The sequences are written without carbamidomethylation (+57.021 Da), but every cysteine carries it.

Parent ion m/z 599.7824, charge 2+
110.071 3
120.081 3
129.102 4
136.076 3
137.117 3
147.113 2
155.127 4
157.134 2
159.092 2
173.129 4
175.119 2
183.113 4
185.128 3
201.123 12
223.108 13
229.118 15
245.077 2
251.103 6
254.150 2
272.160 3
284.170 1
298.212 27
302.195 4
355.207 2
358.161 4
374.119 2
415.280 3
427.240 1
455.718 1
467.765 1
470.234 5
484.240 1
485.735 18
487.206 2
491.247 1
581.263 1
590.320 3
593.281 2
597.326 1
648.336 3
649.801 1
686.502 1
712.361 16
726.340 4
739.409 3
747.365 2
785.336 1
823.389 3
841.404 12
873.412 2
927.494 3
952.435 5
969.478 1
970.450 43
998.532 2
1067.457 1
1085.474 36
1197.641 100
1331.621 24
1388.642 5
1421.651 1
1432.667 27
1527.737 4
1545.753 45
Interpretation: LDEELEDAEK(+8.01)
Chance of being right: 0.99
Mods: a heavy SILAC label on K10
Error: +0.9 ppm
Bonds covered: 8 of 9
Order not fixed by the main ion series: L5-E6
Annotated peaks: 137.117: y1-H2O, 155.127: y1, 201.123: a2, 229.118: b2, 284.170: y2, 355.207: y3, 358.161: b3, 374.119: internal DEE, 470.234: y4, 487.206: b4, 581.263: y5-H2O, 712.361: y6, 823.389: y7-H2O, 841.404: y7, 952.435: y8-H2O, 970.450: y8, 1067.457: y9-H2O, 1085.474: y9

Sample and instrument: The sample was prepared from Homo sapiens. Experimental condition: strain: Jurkat T cells with heavy-labelled Raji B cells; material: PD-1-OST affinity-purified complexes from cell lysate; extract: Strep-Tactin affinity purification. Cleavage enzyme: trypsin. The experiment used Orbitrap Fusion Lumos as its mass spectrometer. Fragments with a clear isotope pattern were recalculated as singly charged ions.